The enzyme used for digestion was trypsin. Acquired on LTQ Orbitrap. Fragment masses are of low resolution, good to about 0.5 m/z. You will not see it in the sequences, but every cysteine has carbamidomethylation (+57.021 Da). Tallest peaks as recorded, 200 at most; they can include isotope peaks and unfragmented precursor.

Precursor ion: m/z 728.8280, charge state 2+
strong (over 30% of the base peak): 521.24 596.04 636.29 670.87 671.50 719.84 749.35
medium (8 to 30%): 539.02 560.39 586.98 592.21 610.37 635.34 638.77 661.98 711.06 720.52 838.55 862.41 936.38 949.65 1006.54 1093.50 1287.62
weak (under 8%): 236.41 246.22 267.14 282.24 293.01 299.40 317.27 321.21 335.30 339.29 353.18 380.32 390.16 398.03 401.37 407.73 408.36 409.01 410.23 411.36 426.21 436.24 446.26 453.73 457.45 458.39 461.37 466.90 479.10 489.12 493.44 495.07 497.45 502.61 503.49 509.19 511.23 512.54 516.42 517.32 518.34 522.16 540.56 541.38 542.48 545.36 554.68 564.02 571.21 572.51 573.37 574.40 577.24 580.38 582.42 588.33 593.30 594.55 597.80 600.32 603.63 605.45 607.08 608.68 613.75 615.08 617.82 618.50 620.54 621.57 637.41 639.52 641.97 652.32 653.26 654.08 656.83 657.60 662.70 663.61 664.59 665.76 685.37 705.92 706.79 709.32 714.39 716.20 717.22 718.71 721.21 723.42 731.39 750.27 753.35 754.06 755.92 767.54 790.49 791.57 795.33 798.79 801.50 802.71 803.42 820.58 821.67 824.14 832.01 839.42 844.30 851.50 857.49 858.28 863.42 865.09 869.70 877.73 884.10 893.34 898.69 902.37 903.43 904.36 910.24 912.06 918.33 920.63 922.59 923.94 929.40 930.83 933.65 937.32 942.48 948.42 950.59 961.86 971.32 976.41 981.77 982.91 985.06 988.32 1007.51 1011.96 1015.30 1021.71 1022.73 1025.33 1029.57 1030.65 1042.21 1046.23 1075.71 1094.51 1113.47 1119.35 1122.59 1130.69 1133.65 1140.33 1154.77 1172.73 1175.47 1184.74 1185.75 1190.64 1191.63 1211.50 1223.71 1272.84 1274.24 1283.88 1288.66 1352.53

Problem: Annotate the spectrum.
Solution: [(317.27, "y_3"), (353.18, "b_4-H3PO4"), (410.23, "b_5-H3PO4"), (521.24, "y_5"), (522.16, "y_5 M+1"), (586.98, "y_12-H2O 2+"), (596.04, "y_12 2+"), (610.37, "b_7-H3PO4"), (636.29, "y_6"), (637.41, "y_6 M+1"), (719.84, "prec-H2O 2+"), (723.42, "b_8-H3PO4"), (749.35, "y_7"), (750.27, "y_7 M+1"), (838.55, "b_9-H3PO4"), (839.42, "b_9-H3PO4 M+1"), (862.41, "y_8"), (863.42, "y_8 M+1"), (936.38, "b_9"), (937.32, "b_9 M+1"), (949.65, "y_9"), (950.59, "y_9 M+1"), (1006.54, "y_10"), (1007.51, "y_10 M+1"), (1093.50, "y_11"), (1094.51, "y_11 M+1"), (1113.47, "b_12-H3PO4"), (1190.64, "y_12"), (1191.63, "y_12 M+1")]

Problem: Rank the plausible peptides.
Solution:
1. VS(ph)PSGSILDGM(ox)AAR [98%]

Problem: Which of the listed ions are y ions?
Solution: y3, y5, y6, y7, y8, y9, y10, y11 and y12.

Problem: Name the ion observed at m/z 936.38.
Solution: For m/z 936.38, the assignment is b_9: the first 9 residues (VSPSGSILD), charge 1+.

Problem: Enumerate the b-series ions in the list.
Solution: b9.

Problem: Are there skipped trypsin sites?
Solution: None present.